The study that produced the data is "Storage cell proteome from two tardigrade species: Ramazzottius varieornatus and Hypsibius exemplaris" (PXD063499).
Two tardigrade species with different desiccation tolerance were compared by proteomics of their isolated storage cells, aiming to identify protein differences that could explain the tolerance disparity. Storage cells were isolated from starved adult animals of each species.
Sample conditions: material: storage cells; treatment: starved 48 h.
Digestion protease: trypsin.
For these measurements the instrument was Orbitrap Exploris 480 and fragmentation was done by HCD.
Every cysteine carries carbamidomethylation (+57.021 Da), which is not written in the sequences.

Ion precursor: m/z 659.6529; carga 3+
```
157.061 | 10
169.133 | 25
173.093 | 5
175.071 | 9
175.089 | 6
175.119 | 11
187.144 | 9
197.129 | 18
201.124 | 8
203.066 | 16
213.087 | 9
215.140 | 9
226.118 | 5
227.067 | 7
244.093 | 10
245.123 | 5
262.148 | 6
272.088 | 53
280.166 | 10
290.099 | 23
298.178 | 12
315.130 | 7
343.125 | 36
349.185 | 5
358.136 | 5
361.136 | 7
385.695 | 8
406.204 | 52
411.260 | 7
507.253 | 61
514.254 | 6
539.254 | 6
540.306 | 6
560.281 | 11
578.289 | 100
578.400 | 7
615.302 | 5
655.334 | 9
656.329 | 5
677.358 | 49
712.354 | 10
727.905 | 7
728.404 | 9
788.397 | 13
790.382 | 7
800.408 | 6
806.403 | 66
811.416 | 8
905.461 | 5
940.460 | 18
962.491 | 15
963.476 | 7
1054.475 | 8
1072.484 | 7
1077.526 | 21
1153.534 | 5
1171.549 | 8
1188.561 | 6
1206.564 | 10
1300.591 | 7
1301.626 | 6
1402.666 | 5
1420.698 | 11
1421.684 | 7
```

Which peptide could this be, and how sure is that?
SDSAPVTLEN(+0.98)GVEVATGSSR, probability 0.98

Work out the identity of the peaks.
175.119 = y_1 +R, 262.148 = y_2 +S, 349.185 = y_3 +S, 406.204 = y_4 +G, 507.253 = y_5 +T, 578.289 = y_6 +A, 677.358 = y_7 +V, 806.403 = y_8 +E, 905.461 = y_9 +V, 962.491 = y_10 +G, 1077.526 = y_11 +N(+0.98), 1206.564 = y_12 +E, 1420.698 = y_14 +TL, 203.066 = b_2 +SD, 290.099 = b_3 +S, 361.136 = b_4 +A, 1072.484 = b_11, 1171.549 = b_12 +V, 1300.591 = b_13 +E, 245.123 = y_2-NH3, 560.281 = y_6-H2O, 788.397 = y_8-H2O, 1188.561 = y_12-H2O, 1301.626 = y_13-H2O, 1402.666 = y_14-H2O, 800.408 = y_16-NH3++, 272.088 = b_3-H2O, 343.125 = b_4-H2O, 1054.475 = b_11-H2O, 1153.534 = b_12-H2O, 175.071 = a_2, 169.133 = internal PV-CO, 173.093 = internal AT, 187.144 = internal TL-CO, 197.129 = internal PV, 201.124 = internal VT, 215.140 = internal TL, 280.166 = internal PVT-H2O, 298.178 = internal PVT, 411.260 = internal PVTL, 540.306 = internal PVTLE, 655.334 = internal PVTLEN(+0.98)

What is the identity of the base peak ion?
The ion y_6 gives the peak at m/z 578.289; it corresponds to the last 6 residues (ATGSSR), charge 1+.